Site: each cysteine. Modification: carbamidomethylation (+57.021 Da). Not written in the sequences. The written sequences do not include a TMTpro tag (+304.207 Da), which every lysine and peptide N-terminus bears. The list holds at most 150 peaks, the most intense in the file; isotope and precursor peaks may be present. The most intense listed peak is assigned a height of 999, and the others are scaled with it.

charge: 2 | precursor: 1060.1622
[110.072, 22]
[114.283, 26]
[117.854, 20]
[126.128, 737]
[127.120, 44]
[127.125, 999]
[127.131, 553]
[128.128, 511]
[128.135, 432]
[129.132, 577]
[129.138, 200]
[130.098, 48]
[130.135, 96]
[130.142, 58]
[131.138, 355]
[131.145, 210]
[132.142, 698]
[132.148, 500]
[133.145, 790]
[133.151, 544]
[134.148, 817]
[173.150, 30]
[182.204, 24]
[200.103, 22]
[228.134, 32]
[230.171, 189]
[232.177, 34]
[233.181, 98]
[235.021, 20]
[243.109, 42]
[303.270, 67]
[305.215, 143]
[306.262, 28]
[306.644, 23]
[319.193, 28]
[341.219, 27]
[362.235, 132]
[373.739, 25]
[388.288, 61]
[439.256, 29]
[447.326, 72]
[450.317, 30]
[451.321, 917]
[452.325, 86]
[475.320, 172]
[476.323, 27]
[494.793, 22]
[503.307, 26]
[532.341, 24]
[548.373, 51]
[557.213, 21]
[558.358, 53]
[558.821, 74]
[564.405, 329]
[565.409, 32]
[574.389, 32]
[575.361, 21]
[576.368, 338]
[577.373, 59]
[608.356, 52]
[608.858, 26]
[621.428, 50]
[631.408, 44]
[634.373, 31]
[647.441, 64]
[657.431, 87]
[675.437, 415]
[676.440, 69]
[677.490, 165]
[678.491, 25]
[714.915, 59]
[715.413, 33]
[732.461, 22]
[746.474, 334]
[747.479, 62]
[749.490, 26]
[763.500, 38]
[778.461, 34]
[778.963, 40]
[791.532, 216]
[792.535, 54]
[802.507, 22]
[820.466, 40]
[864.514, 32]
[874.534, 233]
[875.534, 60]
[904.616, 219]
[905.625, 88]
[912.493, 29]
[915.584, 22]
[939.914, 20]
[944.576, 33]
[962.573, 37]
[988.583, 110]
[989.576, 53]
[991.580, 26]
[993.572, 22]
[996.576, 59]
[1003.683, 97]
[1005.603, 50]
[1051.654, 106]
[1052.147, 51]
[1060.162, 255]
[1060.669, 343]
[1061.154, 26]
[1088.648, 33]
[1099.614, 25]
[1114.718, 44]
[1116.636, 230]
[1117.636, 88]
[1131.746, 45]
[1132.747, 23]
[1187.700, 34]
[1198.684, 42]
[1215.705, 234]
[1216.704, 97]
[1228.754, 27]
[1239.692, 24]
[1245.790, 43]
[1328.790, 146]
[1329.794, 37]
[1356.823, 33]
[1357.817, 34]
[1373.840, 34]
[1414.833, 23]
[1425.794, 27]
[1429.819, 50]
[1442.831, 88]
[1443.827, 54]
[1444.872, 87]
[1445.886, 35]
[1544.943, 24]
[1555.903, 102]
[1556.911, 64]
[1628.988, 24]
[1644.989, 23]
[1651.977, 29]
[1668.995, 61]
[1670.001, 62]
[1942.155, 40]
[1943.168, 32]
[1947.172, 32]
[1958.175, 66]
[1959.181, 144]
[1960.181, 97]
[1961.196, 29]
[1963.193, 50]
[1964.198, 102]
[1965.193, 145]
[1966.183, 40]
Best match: GLTVAQNQVLNLIK
Confidence: near certain, 99%
Competing matches: none found
PTMs: only the fixed ones | Chemical formula: C83[13C]14H169N21[15N]4O26 | Precursor mass error: +3.6 ppm | Matched intensity: 84% | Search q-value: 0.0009 | Protein: Replication protein A 32 kDa subunit (RPA2, P15927) | Location: 204-217 | Termini: one end was not made by the enzyme | Order not fixed by the main ion series: none
Matched peaks:
ion	m/z
tag reporter	126.13
tag reporter	127.12
tag reporter	127.13
tag reporter	127.13
tag reporter	128.13
tag reporter	128.14
tag reporter	129.13
tag reporter	129.14
tag reporter	130.14
tag reporter	130.14
tag reporter	131.14
tag reporter	131.15
tag reporter	132.14
tag reporter	132.15
tag reporter	133.15
tag reporter	133.15
tag reporter	134.15
int AQ	200.10
int QV	228.13
int QN	243.11
cleaved tag	305.22
int QVL	341.22
b1	362.24
a2	447.33
y1	451.32
y1 iso1	452.33
b2	475.32
b2 iso1	476.32
a3	548.37
b3-H2O	558.36
y2	564.41
y2 iso1	565.41
b3	576.37
b3 iso1	577.37
a4	647.44
b4-H2O	657.43
b4	675.44
b4 iso1	676.44
y3	677.49
y3 iso1	678.49
b5	746.47
b5 iso1	747.48
y4	791.53
y4 iso1	792.54
b6	874.53
b6 iso1	875.53
y5	904.62
y5 iso1	905.63
b7	988.58
y6	1003.68
p-NH3++	1051.65
p-NH3++ iso1	1052.15
p++	1060.16
p++ iso1	1060.67
b8-NH3	1099.61
y7-NH3	1114.72
b8	1116.64
b8 iso1	1117.64
y7	1131.75
y7 iso1	1132.75
b9-NH3	1198.68
b9	1215.71
b9 iso1	1216.70
y8-NH3	1228.75
y8	1245.79
b10	1328.79
b10 iso1	1329.79
y9-NH3	1356.82
y9-NH3 iso1	1357.82
y9	1373.84
a11	1414.83
b11-NH3	1425.79
b11	1442.83
b11 iso1	1443.83
y10	1444.87
y10 iso1	1445.89
b12	1555.90
b12 iso1	1556.91
y12	1644.99
b13-NH3	1651.98
b13	1669.00
b13 iso1	1670.00

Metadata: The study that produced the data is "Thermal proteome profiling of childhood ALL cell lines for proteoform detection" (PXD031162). Taxon: Homo sapiens. Experimental condition: material: cells; health: childhood B cell precursor acute lymphoblastic leukemia; extract: soluble protein after heat treatment; fraction: 57. The peptides come from proteins digested with trypsin. Instrument: Q Exactive HF, HCD.